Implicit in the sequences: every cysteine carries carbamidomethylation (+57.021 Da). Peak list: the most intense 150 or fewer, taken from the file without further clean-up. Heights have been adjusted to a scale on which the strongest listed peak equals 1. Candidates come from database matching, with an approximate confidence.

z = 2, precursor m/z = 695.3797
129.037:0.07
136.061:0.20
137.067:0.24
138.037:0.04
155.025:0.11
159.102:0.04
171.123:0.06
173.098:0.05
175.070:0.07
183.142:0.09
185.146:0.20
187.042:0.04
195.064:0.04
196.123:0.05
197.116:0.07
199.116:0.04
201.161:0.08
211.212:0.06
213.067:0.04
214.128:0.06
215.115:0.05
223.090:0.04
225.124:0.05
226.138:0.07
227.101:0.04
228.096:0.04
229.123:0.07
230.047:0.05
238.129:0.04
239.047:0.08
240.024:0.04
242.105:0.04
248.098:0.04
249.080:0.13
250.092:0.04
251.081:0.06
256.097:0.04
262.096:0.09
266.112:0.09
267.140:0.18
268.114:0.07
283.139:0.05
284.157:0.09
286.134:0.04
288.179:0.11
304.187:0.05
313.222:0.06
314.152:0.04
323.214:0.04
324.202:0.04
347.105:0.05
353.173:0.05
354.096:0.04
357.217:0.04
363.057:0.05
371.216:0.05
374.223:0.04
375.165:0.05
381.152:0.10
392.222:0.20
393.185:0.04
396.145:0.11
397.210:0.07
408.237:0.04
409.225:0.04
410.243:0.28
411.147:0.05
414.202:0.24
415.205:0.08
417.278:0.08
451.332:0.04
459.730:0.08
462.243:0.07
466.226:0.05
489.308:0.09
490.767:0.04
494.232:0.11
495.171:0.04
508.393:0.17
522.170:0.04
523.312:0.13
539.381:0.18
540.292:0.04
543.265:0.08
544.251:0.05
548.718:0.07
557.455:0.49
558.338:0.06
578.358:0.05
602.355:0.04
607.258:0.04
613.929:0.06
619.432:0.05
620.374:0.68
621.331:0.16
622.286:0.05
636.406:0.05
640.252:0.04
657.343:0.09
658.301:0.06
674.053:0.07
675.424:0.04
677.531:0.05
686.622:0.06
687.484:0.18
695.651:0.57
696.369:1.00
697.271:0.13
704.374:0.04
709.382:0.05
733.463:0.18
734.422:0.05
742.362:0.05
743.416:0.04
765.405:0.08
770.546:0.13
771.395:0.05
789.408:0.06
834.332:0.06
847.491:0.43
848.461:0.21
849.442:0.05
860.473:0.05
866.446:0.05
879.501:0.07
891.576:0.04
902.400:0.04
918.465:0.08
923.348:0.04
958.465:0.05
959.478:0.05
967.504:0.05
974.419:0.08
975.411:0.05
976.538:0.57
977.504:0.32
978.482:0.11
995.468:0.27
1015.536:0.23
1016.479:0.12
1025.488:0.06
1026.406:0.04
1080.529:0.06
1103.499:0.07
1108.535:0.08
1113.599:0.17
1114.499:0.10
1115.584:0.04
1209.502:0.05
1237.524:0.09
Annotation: y3 = 410.243, y4 = 523.312, y5 = 620.374, y6 = 733.463, y7 = 847.491, y8 = 976.538, y9 = 1113.599, b3 = 414.202, b4 = 543.265, b8++ = 490.767, y3-H2O = 392.222, y8-NH3 = 959.478, b5-NH3 = 640.252, b7-H2O = 849.442, internal HEN = 381.152, internal LHEN = 494.232, b3 isotope = 415.205
Best match: YLHENLPIPQR(+10) (99%)
Elemental formula: C57[13C]6H98N14[15N]4O17
Calculated mass: 1388.7440 Da
Explained intensity: 23%
Backbone bonds with an ion: 7 of 10
Organism: Homo sapiens
Precursor neutral mass: 1388.745 Da
Order not shown by the fragments: Y1-L2, P9-R11

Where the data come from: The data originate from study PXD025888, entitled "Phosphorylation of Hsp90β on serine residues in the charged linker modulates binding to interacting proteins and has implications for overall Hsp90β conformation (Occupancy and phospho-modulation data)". Taxon: Homo sapiens. Instrument used: Orbitrap Fusion.